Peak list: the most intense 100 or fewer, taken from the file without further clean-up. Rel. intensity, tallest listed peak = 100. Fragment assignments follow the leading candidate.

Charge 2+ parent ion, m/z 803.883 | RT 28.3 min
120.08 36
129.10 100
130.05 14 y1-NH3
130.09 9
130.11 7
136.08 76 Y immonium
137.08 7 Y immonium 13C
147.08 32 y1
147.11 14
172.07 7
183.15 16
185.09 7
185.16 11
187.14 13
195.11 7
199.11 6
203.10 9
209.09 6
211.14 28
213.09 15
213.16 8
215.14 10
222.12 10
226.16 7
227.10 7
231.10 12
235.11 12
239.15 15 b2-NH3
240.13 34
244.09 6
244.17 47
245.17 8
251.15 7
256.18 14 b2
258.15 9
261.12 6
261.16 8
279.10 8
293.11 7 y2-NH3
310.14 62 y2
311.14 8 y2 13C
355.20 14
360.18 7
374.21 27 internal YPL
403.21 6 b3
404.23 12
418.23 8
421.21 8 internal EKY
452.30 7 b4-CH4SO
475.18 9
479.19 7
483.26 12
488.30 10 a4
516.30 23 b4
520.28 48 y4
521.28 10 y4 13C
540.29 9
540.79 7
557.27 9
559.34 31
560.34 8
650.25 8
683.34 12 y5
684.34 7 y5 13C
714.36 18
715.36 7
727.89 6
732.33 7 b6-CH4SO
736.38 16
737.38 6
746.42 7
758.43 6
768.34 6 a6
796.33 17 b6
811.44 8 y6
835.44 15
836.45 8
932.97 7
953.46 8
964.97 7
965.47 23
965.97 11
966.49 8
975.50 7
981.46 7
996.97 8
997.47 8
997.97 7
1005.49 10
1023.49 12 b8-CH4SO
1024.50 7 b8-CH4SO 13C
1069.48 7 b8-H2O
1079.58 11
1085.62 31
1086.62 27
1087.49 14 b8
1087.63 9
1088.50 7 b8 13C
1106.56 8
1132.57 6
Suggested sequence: VRM(+15.99)LC(+47.98)EKYPLYQ
Certainty: 0.90
Other candidates: none close
Modifications: oxidation on M3 and trioxidation on C5
Formula: C70H111N17O22S2
Theoretical neutral mass: 1605.7531 Da
Share of listed intensity explained: 34%
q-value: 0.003
Measured neutral mass: 1605.751 Da

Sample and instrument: The sample: organism: SEM1b microbial consortium (Ruminiclostridium thermocellum, Coprothermobacter proteolyticus, Methanothermobacter thermautotrophicus and others); material: cells from culture; medium: spruce cellulose medium; time: 23 h. Proteins were cut into peptides with trypsin. The measurements used Q Exactive as the mass spectrometer and HCD for fragmentation.